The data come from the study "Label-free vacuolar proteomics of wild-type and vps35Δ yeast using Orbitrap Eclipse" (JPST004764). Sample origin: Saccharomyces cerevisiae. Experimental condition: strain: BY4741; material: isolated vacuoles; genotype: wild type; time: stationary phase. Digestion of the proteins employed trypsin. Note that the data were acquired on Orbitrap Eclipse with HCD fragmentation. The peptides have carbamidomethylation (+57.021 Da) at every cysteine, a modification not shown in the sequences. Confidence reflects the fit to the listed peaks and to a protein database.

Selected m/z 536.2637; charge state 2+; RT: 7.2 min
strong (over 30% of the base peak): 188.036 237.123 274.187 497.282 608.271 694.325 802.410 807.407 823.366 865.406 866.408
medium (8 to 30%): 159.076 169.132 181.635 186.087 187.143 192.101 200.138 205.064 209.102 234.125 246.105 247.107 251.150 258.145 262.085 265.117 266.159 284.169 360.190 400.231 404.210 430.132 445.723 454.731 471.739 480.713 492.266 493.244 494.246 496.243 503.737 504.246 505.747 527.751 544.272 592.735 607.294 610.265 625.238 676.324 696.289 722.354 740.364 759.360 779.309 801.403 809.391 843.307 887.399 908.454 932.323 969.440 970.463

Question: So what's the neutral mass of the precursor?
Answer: 1070.513 Da, where the mass equals 2 times (m/z − 1.00728).

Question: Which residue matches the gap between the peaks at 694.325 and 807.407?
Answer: Subtraction gives 113.082, which matches the residue mass of leucine or isoleucine (L/I) (113.084).

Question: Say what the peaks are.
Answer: y2 = 284.169; y4 = 492.266; y5 = 607.294; y6 = 694.325; y7 = 807.407; y7++ = 404.210; y8 = 908.454; y8++ = 454.731; b2 = 265.117; y2-H2O = 266.159; y8-H2O++ = 445.723; b2-H2O = 247.107; b3-H2O = 360.190; a2 = 237.123; p-NH3++ = 527.751

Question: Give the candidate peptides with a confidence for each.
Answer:
1) YTLSDAHHK, confident

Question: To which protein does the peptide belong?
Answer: Serine hydroxymethyltransferase, cytosolic (SHM2, P37291), residues 3 to 11.